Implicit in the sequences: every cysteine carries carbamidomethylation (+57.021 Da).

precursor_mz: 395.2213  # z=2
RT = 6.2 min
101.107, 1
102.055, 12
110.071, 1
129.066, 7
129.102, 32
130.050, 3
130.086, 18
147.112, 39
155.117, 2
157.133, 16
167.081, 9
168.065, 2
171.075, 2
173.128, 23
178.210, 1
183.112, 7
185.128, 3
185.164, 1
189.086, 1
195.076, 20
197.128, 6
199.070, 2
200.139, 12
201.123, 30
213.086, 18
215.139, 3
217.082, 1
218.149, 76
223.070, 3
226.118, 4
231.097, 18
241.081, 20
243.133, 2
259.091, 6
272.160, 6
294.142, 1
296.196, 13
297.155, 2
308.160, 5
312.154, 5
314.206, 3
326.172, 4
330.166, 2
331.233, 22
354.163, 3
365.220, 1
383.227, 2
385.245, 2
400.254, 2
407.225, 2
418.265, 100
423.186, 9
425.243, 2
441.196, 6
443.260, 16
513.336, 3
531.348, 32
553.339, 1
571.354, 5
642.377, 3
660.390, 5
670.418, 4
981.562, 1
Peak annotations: 147.112 is y1 +K, 218.149 is y2 +A, 331.233 is y3 +L, 418.265 is y4 +S, 531.348 is y5 +I, 660.390 is y6 +E, 259.091 is b2 +EE, 129.102 is y1-H2O, 130.086 is y1-NH3, 200.139 is y2-H2O, 201.123 is y2-NH3, 314.206 is y3-NH3, 400.254 is y4-H2O, 513.336 is y5-H2O, 642.377 is y6-H2O, 241.081 is b2-H2O, 354.163 is b3-H2O, 441.196 is b4-H2O, 102.055 is a1, 231.097 is a2, 157.133 is internal-LA-CO, 185.128 is internal-LA, 215.139 is internal-EI-CO, 243.133 is internal-EI, 272.160 is internal-SLA, 312.154 is internal-EIS-H2O, 330.166 is internal-EIS, 385.245 is internal-ISLA, 101.107 is Imm-K
Proposed peptides:
1) EEISLAK: confident, 99%
Formula: C34H60N8O13
Calculated mass: 788.4280 Da
Bond coverage: 6 of 6
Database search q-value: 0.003
Measured neutral mass: 788.428 Da
Order not fixed by the main ion series: none

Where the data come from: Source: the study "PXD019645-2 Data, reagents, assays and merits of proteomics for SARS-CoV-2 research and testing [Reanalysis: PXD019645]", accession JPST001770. Protein cleavage by trypsin. The mass spectrometer was Orbitrap Fusion Lumos.